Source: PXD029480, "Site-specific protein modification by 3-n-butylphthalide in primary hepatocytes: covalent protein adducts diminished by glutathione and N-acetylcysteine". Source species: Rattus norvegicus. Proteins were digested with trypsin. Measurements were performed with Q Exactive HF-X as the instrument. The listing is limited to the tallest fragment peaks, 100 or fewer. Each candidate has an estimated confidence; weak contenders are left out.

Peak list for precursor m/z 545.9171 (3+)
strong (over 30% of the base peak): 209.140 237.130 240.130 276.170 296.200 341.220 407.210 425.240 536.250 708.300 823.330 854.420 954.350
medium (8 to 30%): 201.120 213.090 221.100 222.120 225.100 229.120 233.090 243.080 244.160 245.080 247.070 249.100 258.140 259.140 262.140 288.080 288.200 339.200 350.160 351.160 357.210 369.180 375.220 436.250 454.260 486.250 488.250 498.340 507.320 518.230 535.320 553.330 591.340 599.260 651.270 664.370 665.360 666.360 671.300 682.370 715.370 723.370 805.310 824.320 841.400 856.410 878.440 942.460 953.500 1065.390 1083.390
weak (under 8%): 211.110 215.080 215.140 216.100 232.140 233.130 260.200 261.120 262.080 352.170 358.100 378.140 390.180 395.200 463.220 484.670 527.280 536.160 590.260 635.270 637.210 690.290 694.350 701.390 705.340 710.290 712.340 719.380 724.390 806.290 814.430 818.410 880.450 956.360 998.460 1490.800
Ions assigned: 240.130 is b2-H2O | 258.140 is b2 | 259.140 is y2-NH3 | 276.170 is y2 | 288.080 is int DGD | 390.180 is y3-NH3 | 407.210 is y3 | 436.250 is b4-H2O | 454.260 is b4 | 518.230 is y4-H2O | 535.320 is b5-H2O | 536.250 is y4 | 553.330 is b5 | 651.270 is y5 | 664.370 is b6-H2O | 665.360 is b6-NH3 | 671.300 is int PVVEMD | 682.370 is b6 | 690.290 is y6-H2O | 708.300 is y6 | 805.310 is y7-H2O | 806.290 is y7-NH3 | 823.330 is y7 | 954.350 is y8 | 1065.390 is y9-H2O | 1083.390 is y9
Candidate sequences: {"EKPVVEMDGDEMTR": "98%"}
Modified residues: none | Share of listed intensity explained: 41% | Cleavages seen: 10 of 13